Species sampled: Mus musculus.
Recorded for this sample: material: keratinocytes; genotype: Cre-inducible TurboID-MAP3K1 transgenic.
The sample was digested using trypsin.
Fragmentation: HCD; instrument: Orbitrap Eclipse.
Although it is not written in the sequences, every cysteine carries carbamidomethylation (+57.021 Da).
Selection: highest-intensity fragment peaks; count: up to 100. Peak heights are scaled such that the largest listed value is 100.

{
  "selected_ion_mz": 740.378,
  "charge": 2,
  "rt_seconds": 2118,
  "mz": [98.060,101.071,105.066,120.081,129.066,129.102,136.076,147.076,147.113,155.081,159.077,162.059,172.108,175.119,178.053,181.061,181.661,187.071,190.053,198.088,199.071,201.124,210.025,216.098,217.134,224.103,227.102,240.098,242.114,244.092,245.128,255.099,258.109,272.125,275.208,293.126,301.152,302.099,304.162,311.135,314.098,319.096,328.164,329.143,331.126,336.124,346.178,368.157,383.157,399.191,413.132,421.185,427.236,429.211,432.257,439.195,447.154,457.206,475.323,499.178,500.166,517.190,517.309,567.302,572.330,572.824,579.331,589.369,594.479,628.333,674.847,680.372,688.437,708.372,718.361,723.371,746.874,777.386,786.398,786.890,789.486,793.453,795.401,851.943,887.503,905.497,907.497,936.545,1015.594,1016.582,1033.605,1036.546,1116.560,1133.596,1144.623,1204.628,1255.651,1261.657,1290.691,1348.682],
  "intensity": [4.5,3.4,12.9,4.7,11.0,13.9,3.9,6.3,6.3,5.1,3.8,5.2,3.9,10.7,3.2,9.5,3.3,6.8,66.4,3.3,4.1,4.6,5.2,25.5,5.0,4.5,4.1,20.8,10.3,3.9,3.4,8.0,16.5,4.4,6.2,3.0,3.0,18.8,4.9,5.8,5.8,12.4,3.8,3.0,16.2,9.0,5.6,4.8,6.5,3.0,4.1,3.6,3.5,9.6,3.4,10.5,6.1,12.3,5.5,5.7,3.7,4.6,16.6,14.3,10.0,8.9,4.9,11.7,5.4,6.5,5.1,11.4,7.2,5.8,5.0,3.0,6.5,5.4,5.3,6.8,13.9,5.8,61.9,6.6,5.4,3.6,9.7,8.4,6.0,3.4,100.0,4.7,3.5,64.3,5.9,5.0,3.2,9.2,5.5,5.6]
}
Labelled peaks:
147.113  y1 +K
275.208  y2 +K
475.323  y4 +SL
589.369  y5 +N
688.437  y6 +V
789.486  y7 +T
936.545  y8 +F
1033.605  y9 +P
517.309  y9^2
1290.691  y11 +EQ
190.053  b1 +(+42.01)-M(+15.99)
319.096  b2 +E
447.154  b3 +Q
129.102  y1-18
1015.594  y9-18
1016.582  y9-17
1144.623  y10-17
572.824  y10-17^2
255.099  b2-64
383.157  b3-64
162.059  a1
301.152  internal-VNS
328.164  internal-PFT-18
346.178  internal-PFT
101.071  Imm-Q
120.081  Imm-F
Best match: (+42.01)-M(+15.99)EQPFTVNSLKK (confident)
Formula: C65H106N16O21S | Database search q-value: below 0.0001 | Organism: Mus musculus | Stretches of unproven order: S9-L10
Probably co-isolated: SQDADLPGSSGAPENLTFKER (3+, m/z 740.36): y1 175.119, b2 216.098, y2 304.162, b3 331.126, y3 432.257, b5 517.190, y5 680.372, y6 793.453, y7 907.497, y8 1036.546, y9 1133.596, y10 1204.628, y11 1261.657, y12 1348.682